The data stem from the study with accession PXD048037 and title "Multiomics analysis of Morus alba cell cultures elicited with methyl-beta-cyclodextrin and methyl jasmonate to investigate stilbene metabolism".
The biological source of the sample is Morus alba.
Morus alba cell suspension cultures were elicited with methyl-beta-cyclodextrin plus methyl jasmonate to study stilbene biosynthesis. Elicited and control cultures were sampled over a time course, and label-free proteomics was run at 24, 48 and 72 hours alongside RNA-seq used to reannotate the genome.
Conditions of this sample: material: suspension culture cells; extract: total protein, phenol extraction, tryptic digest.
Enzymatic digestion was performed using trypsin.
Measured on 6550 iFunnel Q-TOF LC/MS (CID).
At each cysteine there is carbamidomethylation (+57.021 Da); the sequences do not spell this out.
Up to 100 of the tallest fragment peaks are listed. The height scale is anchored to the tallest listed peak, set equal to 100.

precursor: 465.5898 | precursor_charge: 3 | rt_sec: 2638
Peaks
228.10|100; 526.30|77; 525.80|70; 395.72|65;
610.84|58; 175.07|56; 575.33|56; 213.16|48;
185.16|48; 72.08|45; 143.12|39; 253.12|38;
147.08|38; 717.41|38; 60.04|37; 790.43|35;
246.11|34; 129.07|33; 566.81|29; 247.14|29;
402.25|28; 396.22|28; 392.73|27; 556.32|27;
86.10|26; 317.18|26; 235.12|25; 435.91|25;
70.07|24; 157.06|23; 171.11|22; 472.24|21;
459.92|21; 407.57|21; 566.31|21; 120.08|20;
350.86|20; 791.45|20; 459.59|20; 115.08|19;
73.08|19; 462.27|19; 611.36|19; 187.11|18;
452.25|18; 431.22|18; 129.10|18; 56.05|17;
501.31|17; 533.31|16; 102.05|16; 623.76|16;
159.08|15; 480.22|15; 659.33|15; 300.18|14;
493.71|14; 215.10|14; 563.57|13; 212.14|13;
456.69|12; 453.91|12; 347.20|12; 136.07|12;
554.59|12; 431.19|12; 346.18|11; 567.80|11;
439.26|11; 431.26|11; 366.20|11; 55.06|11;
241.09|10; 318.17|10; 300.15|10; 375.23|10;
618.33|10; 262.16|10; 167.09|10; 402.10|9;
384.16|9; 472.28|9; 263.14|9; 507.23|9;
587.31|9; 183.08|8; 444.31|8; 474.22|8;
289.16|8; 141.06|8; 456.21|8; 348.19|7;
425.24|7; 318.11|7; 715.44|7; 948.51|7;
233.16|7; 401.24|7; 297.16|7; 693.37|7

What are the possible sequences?
SSAVFIPHGPGAVR, very strong

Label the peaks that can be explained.
402.25 -> y(4) | 556.32 -> y(6) +GP | 693.37 -> y(7) +H | 347.20 -> y(7)^2+ | 790.43 -> y(8) +P | 395.72 -> y(8)^2+ | 452.25 -> y(9)^2+ +I | 525.80 -> y(10)^2+ +F | 575.33 -> y(11)^2+ +V | 610.84 -> y(12)^2+ +A | 407.57 -> y(12)^3+ | 175.07 -> b(2) +SS | 246.11 -> b(3) +A | 157.06 -> b(2)-H2O | 228.10 -> b(3)-H2O | 587.31 -> b(6)-H2O | 147.08 -> a(2) | 459.59 -> p-H2O^3+ | 431.26 -> int AVFI | 60.04 -> S immonium | 70.07 -> P immonium | 72.08 -> V immonium | 86.10 -> L/I immonium | 120.08 -> F immonium | 459.92 -> p-H2O^3+ isotope | 526.30 -> y(10)^2+ isotope